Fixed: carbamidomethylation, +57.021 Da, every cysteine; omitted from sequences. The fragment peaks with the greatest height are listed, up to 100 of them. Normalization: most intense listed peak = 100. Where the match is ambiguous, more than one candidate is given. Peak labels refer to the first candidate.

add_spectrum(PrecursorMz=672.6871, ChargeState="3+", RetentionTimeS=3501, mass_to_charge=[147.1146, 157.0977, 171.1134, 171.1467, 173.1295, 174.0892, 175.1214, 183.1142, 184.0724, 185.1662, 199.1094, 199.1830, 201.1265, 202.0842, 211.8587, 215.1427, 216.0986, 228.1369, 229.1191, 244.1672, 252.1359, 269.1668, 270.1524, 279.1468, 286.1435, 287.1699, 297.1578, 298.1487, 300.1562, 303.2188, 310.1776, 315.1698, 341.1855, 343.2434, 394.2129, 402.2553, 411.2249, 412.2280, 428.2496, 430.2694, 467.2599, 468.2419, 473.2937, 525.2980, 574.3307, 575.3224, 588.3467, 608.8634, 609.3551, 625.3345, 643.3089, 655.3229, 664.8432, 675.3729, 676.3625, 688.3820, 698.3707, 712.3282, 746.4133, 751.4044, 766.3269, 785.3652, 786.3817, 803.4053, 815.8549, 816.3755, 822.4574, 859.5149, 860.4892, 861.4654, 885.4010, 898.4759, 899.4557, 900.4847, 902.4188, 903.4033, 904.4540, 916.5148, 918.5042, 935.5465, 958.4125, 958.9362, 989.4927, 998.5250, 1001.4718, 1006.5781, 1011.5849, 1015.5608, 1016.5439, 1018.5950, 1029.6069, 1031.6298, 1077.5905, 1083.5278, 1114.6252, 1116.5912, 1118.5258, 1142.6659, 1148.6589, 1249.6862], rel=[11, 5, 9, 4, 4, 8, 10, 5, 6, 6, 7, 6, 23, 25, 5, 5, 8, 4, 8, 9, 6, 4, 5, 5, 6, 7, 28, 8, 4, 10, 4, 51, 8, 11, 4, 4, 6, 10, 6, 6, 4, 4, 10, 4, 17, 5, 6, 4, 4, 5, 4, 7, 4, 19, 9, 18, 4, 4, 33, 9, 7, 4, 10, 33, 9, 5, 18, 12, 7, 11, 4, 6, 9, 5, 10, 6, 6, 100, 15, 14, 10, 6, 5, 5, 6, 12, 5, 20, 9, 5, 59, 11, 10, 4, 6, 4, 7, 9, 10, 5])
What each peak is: 175.1214 y1 +R, 402.2553 y3 +LN, 473.2937 y4 +A, 574.3307 y5 +T, 688.3820 y6 +N, 803.4053 y7 +D, 1015.5608 y9 +VL, 1114.6252 y10 +V, 215.1427 b2 +LT, 643.3089 b6, 902.4188 b8 +CV, 1001.4718 b9 +V, 786.3817 y7-NH3, 898.4759 y8-H2O, 899.4557 y8-NH3, 998.5250 y9-NH3, 885.4010 b8-NH3, 1083.5278 b10-NH3
Best hit: LTQNADCVVVLDNTALNR [90%]
Modifications: only the fixed ones
Share of listed intensity explained: 18%
Bond coverage: 10 of 17
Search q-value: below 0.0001
Residues whose order the peaks leave open: L1-T2, Q3-D6, C7-V8, V10-L11, L16-N17

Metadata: Taxon: Homo sapiens. Sample conditions: strain: HK-2; material: cells. Digestion enzyme: trypsin. Fragment spectra were generated by HCD and measured on Q Exactive.